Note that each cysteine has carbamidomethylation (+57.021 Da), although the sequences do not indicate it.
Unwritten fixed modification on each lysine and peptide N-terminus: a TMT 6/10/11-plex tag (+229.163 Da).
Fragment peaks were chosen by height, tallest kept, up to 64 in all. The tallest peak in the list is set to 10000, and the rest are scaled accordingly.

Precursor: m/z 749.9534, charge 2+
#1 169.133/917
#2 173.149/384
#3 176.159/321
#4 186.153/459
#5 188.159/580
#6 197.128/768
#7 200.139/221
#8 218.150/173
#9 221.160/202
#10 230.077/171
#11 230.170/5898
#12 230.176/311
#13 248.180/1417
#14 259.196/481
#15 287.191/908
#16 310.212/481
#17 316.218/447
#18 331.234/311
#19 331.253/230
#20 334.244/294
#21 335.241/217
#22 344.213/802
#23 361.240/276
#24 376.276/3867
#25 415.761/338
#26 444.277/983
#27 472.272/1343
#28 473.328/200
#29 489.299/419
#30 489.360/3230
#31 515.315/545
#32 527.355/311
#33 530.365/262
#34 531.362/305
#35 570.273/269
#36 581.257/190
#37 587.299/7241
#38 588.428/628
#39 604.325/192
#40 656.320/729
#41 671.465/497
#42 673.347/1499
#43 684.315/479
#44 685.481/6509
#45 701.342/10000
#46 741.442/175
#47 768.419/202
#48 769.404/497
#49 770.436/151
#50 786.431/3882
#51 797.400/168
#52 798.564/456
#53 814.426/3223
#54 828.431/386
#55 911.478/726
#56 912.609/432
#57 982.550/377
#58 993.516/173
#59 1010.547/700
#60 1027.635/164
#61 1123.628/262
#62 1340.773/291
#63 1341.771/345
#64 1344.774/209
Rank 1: GGQDNIPVLK, 99%
Explained intensity: 83%; Backbone bonds with an ion: 9 of 9; Protein match: Sodium/potassium-transporting ATPase subunit alpha-3 (Atp1a3, P06687); Taxon: Rattus norvegicus
Fragment matches: PV-CO internal = 169.13, PV internal = 197.13, DN internal = 230.08, intact tag = 230.17, a1 = 259.20, b1 = 287.19, IPV internal = 310.21, a2 = 316.22, b2 = 344.21, y1 = 376.28, a3 = 444.28, b3 = 472.27, y2 = 489.36, b4-NH3 = 570.27, b4 = 587.30, y3 = 588.43, a5 = 673.35, b5-NH3 = 684.32, y4 = 685.48, b5 = 701.34, prec-NH3 2+ = 741.44, a6 = 786.43, b6-NH3 = 797.40, y5 = 798.56, b6 = 814.43, b7 = 911.48, y6 = 912.61, a8 = 982.55, b8-NH3 = 993.52, b8 = 1010.55, y7 = 1027.64, b9 = 1123.63

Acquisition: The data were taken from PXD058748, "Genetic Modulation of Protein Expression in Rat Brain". The sample analysed here came from Rattus norvegicus. Protein digestion was performed with trypsin. Instrument: Orbitrap Fusion (fragmentation by HCD).